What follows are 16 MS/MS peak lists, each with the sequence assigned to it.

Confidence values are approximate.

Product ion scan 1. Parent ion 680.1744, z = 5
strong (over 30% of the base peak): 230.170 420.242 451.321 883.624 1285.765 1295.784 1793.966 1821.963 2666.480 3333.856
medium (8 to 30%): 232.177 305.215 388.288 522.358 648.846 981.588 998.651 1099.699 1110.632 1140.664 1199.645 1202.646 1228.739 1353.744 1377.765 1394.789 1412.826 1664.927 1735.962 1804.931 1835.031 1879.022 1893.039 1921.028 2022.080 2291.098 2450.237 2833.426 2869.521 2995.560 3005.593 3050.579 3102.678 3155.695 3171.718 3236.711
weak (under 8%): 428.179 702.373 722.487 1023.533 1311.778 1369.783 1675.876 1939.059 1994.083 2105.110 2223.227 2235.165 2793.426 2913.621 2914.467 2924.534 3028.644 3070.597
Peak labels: 451.321 y1; 883.624 y2; 998.651 y3; 1099.699 y4; 1228.739 y5; 420.242 b1; 981.588 b3; 1110.632 b4; 1394.789 b6; 1821.963 b10; 1921.028 b11; 2022.080 b12; 1311.778 y6-64; 1412.826 y7-64; 1939.059 y12-64; 2223.227 y14-64; 2913.621 y17-64; 1377.765 b6-17; 1804.931 b10-17; 2105.110 b13-64; 2450.237 b16-64; 1793.966 a10; 1893.039 a11; 1994.083 a12; 428.179 PSNE internal; 305.215 whole tag
Peptide candidates:
1. [+304.2071]-DK[+304.2071]EEQRPSNEVTM[+15.9949]ETDK[+304.2071]K[+304.2071], 0.99
Measured neutral mass: 3395.836 Da

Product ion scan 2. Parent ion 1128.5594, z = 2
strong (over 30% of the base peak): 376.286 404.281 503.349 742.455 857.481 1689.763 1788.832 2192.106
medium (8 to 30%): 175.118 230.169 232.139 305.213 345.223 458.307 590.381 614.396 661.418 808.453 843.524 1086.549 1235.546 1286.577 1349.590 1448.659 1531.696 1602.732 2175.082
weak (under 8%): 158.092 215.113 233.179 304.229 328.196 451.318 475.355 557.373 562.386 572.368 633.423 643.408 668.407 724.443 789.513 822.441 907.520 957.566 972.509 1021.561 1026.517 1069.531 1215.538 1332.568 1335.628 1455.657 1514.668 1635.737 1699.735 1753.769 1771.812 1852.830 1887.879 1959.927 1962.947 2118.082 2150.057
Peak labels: 175.118 y1; 232.139 y2; 345.223 y3; 458.307 y4; 557.373 y5; 614.396 y6; 742.455 y7; 857.481 y8; 972.509 y9; 1086.549 y10; 1235.546 y11; 1349.590 y12; 1448.659 y13; 1753.769 y16; 1852.830 y17; 404.281 b1; 503.349 b2; 590.381 b3; 661.418 b4; 808.453 b5; 907.520 b6; 1021.561 b7; 1514.668 b11; 1699.735 b13; 158.092 y1-17; 215.113 y2-17; 328.196 y3-17; 1069.531 y10-17; 1332.568 y12-17; 1531.696 y14-64; 1602.732 y15-64; 1689.763 y16-64; 1788.832 y17-64; 572.368 b3-18; 643.408 b4-18; 843.524 b6-64; 957.566 b7-64; 1335.628 b10-64; 1635.737 b13-64; 376.286 a1; 475.355 a2; 562.386 a3; 633.423 a4; 305.213 whole tag
Peptide candidates:
1. [+304.2071]-VVSAM[+15.9949]VNC[+45.9877]NDDQGVLLGR, 0.90
Measured neutral mass: 2255.104 Da

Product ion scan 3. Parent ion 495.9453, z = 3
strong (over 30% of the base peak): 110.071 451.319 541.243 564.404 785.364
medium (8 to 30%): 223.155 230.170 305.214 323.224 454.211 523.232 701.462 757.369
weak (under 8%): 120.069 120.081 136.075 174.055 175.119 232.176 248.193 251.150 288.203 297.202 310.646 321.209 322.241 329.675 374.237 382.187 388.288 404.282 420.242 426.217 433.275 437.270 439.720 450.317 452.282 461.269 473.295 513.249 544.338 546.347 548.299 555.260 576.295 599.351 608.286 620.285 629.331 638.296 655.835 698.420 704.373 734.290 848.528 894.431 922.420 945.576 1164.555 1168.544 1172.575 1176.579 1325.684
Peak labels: 451.319 y1; 564.404 y2; 701.462 y3; 848.528 y4; 945.576 y5; 473.295 y5^2+; 454.211 b1; 541.243 b2; 638.296 b3; 785.364 b4; 922.420 b5; 523.232 b2-18; 620.285 b3-18; 426.217 a1; 513.249 a2; 757.369 a4; 894.431 a5; 223.155 HL-28 internal; 251.150 HL internal; 382.187 PFH internal; 110.071 Imm-H; 120.081 Imm-F; 305.214 whole tag
Peptide candidates:
1. [+304.2071]-C[+45.9877]SPFHLK[+304.2071], 0.90
Measured neutral mass: 1484.814 Da

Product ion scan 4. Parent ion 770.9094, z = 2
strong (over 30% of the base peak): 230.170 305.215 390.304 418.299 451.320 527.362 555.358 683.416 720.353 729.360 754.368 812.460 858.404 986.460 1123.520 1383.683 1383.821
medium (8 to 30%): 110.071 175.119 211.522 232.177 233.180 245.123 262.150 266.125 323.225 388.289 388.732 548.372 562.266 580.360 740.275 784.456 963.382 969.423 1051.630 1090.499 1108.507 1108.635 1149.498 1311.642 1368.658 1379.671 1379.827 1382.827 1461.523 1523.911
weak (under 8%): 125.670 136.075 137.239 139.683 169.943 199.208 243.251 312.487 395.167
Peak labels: 451.320 y1; 580.360 y2; 729.360 y3; 858.404 y4; 986.460 y5; 1123.520 y6; 562.266 y6^2+; 418.299 b1; 555.358 b2; 683.416 b3; 812.460 b4; 1090.499 b6; 390.304 a1; 527.362 a2; 266.125 HQ internal; 395.167 HQE internal; 110.071 Imm-H; 305.215 whole tag
Peptide candidates:
1. [+304.2071]-LHQEC[+45.9877]EK[+304.2071], 0.90
Measured neutral mass: 1539.804 Da

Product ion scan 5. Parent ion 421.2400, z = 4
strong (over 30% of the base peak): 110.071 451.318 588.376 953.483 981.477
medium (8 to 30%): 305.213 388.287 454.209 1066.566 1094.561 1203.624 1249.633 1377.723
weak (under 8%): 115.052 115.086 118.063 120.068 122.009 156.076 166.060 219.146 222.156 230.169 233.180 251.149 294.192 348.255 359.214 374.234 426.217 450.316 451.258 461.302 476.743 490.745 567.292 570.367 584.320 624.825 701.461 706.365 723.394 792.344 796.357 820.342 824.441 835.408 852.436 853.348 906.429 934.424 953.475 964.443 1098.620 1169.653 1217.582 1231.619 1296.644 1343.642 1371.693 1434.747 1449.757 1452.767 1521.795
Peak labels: 451.318 y1; 588.376 y2; 701.461 y3; 454.209 b1; 567.292 b2; 723.394 b3; 852.436 b4; 981.477 b5; 1094.561 b6; 1231.619 b7; 570.367 y2-18; 1098.620 y6-17; 706.365 b3-17; 835.408 b4-17; 964.443 b5-17; 426.217 a1; 824.441 a4; 953.483 a5; 1066.566 a6; 1203.624 a7; 251.149 IH internal; 110.071 Imm-H; 305.213 whole tag
Peptide candidates:
1. [+304.2071]-C[+45.9877]LREEIHK[+304.2071], 0.90
Measured neutral mass: 1680.931 Da

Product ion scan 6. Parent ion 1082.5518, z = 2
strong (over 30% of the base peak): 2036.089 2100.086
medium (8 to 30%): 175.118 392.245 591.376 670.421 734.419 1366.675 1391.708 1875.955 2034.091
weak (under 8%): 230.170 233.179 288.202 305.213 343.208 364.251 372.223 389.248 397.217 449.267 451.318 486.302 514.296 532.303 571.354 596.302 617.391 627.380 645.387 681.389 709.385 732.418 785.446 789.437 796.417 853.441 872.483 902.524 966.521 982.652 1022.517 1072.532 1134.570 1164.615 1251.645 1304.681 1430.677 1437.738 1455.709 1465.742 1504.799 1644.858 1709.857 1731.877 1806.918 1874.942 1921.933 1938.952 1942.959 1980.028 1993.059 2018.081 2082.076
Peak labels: 175.118 y1; 288.202 y2; 389.248 y3; 734.419 y6; 1455.709 y13; 392.245 b1; 449.267 b2; 596.302 b3; 709.385 b4; 796.417 b5; 853.441 b6; 966.521 b7; 1430.677 b11; 372.223 y3-17; 571.354 y5-64; 670.421 y6-64; 785.446 y7-64; 872.483 y8-64; 1134.570 y10-64; 1304.681 y12-64; 1391.708 y13-64; 1504.799 y14-64; 532.303 b3-64; 645.387 b4-64; 732.418 b5-64; 789.437 b6-64; 902.524 b7-64; 1164.615 b9-64; 1251.645 b10-64; 1366.675 b11-64; 1465.742 b12-64; 364.251 a1; 681.389 a4; 305.213 whole tag
Peptide candidates:
1. [+304.2071]-SGM[+15.9949]ISGLDFSDVM[+15.9949]VTIR, 0.99
Measured neutral mass: 2163.089 Da

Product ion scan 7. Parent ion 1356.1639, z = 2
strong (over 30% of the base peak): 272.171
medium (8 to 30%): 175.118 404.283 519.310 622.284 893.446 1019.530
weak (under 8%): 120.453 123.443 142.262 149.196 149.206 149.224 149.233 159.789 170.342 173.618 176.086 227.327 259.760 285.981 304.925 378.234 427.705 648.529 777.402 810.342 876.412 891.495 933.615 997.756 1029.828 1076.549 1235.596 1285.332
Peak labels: 175.118 y1; 272.171 y2; 893.446 y8; 1235.596 y12; 404.283 b1; 519.310 b2; 777.402 b5; 1019.530 b7; 1076.549 b8; 876.412 y8-17; 622.284 PPNTPD internal
Peptide candidates:
1. [+304.2071]-VDGSNLEGGSQQGPSTPPNTPDPR, 0.90
Measured neutral mass: 2710.313 Da

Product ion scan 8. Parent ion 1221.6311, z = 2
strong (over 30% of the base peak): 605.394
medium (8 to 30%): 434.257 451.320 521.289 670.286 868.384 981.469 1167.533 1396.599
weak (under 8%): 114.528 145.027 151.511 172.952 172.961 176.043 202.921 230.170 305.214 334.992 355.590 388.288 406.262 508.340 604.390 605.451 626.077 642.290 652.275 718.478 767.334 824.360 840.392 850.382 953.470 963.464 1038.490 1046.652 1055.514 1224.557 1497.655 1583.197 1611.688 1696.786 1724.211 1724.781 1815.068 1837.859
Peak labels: 451.320 y1; 508.340 y2; 605.394 y3; 718.478 y4; 1046.652 y8; 434.257 b1; 521.289 b2; 670.286 b3; 767.334 b4; 868.384 b5; 981.469 b6; 1038.490 b7; 1167.533 b8; 1224.557 b9; 1396.599 b11; 1497.655 b12; 1611.688 b14; 1724.781 b15; 1837.859 b16; 652.275 b3-18; 850.382 b5-18; 963.464 b6-18; 406.262 a1; 642.290 a3; 840.392 a5; 953.470 a6; 1696.786 a15; 305.214 whole tag
Peptide candidates:
1. [+304.2071]-ESC[+45.9877]PTLGEGGDTGGLIPGK[+304.2071], 0.90
Measured neutral mass: 2441.248 Da

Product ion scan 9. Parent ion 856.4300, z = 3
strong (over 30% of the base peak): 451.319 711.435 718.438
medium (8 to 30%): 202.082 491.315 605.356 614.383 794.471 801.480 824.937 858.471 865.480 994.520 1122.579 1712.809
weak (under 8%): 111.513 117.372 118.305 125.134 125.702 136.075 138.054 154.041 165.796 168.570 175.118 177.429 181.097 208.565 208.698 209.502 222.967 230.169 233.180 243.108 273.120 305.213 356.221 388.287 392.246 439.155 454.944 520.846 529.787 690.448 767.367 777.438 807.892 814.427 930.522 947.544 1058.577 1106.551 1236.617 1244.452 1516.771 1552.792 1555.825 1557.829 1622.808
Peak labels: 451.319 y1; 614.383 y2; 711.435 y3; 356.221 y3^2+; 858.471 y4; 392.246 b1; 491.315 b2; 605.356 b3; 718.438 b4; 865.480 b5; 994.520 b6; 1122.579 b7; 1236.617 b8; 794.471 y4-64; 801.480 b5-64; 930.522 b6-64; 1058.577 b7-64; 690.448 a4; 202.082 NS internal; 243.108 QN internal; 273.120 NSA internal; 136.075 Imm-Y; 305.213 whole tag
Peptide candidates:
1. [+304.2071]-SVNLM[+15.9949]EQNSNNSAM[+15.9949]PYK[+304.2071], 0.99
Measured neutral mass: 2566.268 Da

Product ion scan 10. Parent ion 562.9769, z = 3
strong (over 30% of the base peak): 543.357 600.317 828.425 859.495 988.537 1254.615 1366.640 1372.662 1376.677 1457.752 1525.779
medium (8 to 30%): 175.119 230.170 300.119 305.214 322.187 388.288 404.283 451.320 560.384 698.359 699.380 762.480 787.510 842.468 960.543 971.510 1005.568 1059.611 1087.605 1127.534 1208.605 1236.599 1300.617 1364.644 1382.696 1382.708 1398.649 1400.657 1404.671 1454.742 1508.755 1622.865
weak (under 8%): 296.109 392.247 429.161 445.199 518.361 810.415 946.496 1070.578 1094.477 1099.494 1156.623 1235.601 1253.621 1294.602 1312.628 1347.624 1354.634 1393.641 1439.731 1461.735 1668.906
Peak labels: 451.320 y1; 600.317 y2; 699.380 y3; 828.425 y4; 1127.534 y7; 404.283 b1; 560.384 b2; 859.495 b5; 988.537 b6; 1087.605 b7; 1236.599 b8; 810.415 y4-18; 543.357 b2-17; 842.468 b5-17; 971.510 b6-17; 1070.578 b7-17; 960.543 a6; 1059.611 a7; 1208.605 a8; 300.119 PSD internal; 429.161 PSDE internal; 305.214 whole tag
Peptide candidates:
1. [+304.2071]-VRPSDEVC[+45.9877]K[+304.2071], 0.90
Measured neutral mass: 1685.909 Da

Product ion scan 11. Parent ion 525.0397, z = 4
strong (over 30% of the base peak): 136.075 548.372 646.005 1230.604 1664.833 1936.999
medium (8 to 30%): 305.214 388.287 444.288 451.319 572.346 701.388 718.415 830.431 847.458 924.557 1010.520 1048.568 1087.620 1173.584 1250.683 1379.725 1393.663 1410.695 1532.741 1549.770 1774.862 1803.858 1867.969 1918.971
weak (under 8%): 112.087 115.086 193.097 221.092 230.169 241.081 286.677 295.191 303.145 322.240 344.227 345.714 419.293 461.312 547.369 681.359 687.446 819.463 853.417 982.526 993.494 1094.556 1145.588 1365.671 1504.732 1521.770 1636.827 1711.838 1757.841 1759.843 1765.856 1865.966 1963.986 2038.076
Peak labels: 451.319 y1; 548.372 y2; 924.557 y5; 1087.620 y6; 1250.683 y7; 1379.725 y8; 1636.827 y10; 461.312 b1; 295.191 b2^2+; 718.415 b3; 847.458 b4; 1010.520 b5; 1173.584 b6; 1230.604 b7; 1393.663 b8; 1549.770 b9; 687.446 y3-17; 344.227 y3-17^2+; 681.359 y8-18^2+; 572.346 b2-17; 286.677 b2-17^2+; 701.388 b3-17; 830.431 b4-17; 993.494 b5-17; 1532.741 b9-17; 819.463 a4; 982.526 a5; 1145.588 a6; 1365.671 a8; 1521.770 a9; 193.097 YG-28 internal; 221.092 YG internal; 112.087 Imm-R-17; 136.075 Imm-Y; 305.214 whole tag
Peptide candidates:
1. [+304.2071]-RQEEYYGYRPK[+304.2071], 0.99
Measured neutral mass: 2096.130 Da

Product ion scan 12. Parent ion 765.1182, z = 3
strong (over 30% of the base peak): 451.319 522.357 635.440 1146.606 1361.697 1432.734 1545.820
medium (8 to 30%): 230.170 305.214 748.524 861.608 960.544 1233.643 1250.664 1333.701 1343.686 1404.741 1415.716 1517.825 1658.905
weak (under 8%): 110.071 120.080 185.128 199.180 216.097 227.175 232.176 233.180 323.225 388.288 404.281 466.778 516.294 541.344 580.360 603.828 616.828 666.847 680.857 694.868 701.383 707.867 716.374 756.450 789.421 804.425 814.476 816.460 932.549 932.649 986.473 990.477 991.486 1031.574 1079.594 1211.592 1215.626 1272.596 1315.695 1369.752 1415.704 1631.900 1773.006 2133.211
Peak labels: 451.319 y1; 522.357 y2; 635.440 y3; 748.524 y4; 861.608 y5; 932.649 y6; 960.544 b5; 1031.574 b6; 516.294 b6^2+; 1146.606 b7; 1233.643 b8; 1361.697 b9; 1432.734 b10; 1545.820 b11; 1658.905 b12; 701.383 b3-17; 814.476 b4-17; 1215.626 b8-18; 1343.686 b9-18; 1415.704 b10-17; 707.867 b10-18^2+; 932.549 a5; 1333.701 a9; 1404.741 a10; 1517.825 a11; 185.128 AL internal; 199.180 LL-28 internal; 216.097 SQ internal; 227.175 LL internal; 305.214 whole tag
Peptide candidates:
1. [+304.2071]-REQLEADSQALLLAK[+304.2071], 0.99
Measured neutral mass: 2292.333 Da

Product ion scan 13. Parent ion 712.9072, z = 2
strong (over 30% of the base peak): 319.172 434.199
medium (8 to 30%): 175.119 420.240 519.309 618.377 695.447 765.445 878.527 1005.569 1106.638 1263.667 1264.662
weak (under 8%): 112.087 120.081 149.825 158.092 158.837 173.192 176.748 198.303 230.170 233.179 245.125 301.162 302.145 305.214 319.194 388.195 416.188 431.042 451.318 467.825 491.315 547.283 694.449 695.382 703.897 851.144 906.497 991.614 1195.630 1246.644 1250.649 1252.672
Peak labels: 175.119 y1; 319.172 y3; 434.199 y4; 547.283 y5; 906.497 y8; 1005.569 y9; 420.240 b1; 519.309 b2; 618.377 b3; 765.445 b4; 878.527 b5; 991.614 b6; 1106.638 b7; 158.092 y1-17; 245.125 y2-17; 301.162 y3-18; 302.145 y3-17; 416.188 y4-18; 491.315 a2; 703.897 prec-18^2+; 112.087 Imm-R-17; 120.081 Imm-F; 305.214 whole tag
Peptide candidates:
1. [+304.2071]-DVVFLIDGSR, 0.99
Measured neutral mass: 1423.800 Da

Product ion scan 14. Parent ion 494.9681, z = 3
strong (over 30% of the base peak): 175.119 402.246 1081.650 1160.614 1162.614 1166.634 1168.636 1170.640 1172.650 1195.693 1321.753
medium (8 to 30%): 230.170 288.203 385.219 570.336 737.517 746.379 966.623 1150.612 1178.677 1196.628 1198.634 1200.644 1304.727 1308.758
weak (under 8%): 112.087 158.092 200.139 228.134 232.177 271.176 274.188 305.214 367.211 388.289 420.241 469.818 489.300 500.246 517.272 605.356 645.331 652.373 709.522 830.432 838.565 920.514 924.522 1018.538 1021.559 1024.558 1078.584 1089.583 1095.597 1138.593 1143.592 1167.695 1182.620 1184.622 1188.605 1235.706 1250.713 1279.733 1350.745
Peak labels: 175.119 y1; 288.203 y2; 402.246 y3; 517.272 y4; 645.331 y5; 746.379 y6; 737.517 b1; 838.565 b2; 966.623 b3; 1081.650 b4; 1195.693 b5; 158.092 y1-17; 271.176 y2-17; 385.219 y3-17; 500.246 y4-17; 1178.677 b5-17; 709.522 a1; 1167.695 a5; 112.087 Imm-R-17; 305.214 whole tag
Peptide candidates:
1. [+304.2071]-K[+304.2071]TQDNIR, 0.99
Measured neutral mass: 1481.882 Da

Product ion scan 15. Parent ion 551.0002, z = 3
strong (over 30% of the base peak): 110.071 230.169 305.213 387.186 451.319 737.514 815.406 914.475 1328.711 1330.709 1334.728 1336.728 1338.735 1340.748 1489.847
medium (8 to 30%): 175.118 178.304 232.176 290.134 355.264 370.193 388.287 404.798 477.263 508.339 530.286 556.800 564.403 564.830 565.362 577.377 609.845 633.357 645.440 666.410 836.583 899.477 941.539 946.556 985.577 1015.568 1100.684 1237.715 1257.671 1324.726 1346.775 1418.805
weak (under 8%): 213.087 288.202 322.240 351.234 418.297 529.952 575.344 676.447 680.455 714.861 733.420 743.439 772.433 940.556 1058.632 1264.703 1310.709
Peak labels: 451.319 y1; 508.339 y2; 565.362 y3; 666.410 y4; 815.406 y5; 914.475 y6; 737.514 b1; 836.583 b2; 985.577 b3; 305.213 whole tag
Peptide candidates:
1. [+304.2071]-K[+304.2071]VC[+45.9877]TGGK[+304.2071], 0.90
Measured neutral mass: 1649.979 Da

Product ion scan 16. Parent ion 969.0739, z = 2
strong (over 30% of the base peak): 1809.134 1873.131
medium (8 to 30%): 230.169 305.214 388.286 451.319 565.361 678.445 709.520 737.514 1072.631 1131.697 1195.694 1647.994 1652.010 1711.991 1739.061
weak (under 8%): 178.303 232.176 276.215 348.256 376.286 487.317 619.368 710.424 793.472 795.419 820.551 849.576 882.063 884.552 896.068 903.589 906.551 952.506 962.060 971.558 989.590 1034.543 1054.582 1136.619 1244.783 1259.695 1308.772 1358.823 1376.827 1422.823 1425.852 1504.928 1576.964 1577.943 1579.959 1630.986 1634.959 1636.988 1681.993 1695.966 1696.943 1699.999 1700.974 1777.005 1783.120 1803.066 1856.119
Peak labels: 451.319 y1; 565.361 y2; 678.445 y3; 793.472 y4; 906.551 y5; 737.514 b1; 884.552 b2; 1259.695 b5; 989.590 y6-64; 820.551 b2-64; 1195.694 b5-64; 1308.772 b6-64; 1422.823 b7-64; 709.520 a1; 305.214 whole tag
Peptide candidates:
1. [+304.2071]-K[+304.2071]M[+15.9949]M[+15.9949]LDLNK[+304.2071], 0.99
Measured neutral mass: 1936.133 Da

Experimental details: Sample: Mus musculus. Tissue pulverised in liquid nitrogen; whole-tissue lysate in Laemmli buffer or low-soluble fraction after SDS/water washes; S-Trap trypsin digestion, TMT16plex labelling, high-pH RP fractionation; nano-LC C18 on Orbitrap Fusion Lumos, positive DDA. The enzyme used for digestion was trypsin. Which instrument? Orbitrap Fusion Lumos.